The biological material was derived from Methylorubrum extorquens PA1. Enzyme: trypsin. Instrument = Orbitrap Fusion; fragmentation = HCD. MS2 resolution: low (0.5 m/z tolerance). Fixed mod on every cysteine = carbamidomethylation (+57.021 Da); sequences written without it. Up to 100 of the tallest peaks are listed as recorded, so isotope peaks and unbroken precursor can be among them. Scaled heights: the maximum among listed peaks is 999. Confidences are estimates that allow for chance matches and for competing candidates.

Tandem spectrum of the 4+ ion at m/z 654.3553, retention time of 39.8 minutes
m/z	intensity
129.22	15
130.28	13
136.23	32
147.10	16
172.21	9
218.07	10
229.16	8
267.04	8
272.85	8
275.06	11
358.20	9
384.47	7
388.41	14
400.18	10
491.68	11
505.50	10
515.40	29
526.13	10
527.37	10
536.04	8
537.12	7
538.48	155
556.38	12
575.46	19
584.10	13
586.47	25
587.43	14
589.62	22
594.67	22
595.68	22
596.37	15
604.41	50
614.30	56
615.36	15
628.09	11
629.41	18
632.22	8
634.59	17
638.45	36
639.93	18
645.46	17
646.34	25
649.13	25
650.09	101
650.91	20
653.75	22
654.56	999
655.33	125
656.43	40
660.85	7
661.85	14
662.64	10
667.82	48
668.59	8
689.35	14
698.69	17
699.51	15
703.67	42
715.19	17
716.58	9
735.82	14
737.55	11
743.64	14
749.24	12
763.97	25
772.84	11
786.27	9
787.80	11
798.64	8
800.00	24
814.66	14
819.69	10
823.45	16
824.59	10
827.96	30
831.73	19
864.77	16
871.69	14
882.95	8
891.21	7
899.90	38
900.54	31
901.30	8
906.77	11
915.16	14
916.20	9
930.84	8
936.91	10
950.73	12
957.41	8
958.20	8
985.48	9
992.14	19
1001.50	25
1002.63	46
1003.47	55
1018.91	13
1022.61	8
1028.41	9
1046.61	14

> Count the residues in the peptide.
The peptide has 25 residues.

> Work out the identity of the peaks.
147.10 y1 +K
388.41 y4 +LGA
604.41 y6 +ES
538.48 y15+++
864.77 y16++ +D
915.16 y17++ +T
950.73 y18++ +A
667.82 y19+++ +T
515.40 b5
614.30 b6 +V
1002.63 b10
629.41 b12++ +VR
763.97 b15++ +PAT
827.96 b16++ +K
650.09 p-H2O++++
615.36 b6 M+1

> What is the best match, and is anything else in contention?
RMGAVVTATDVRPATKEQVESLGAK
Posterior probability: 0.99

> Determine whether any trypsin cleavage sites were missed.
n = 2; after R1 and K16.

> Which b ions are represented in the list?
b5, b6, b10, b12, b15 and b16.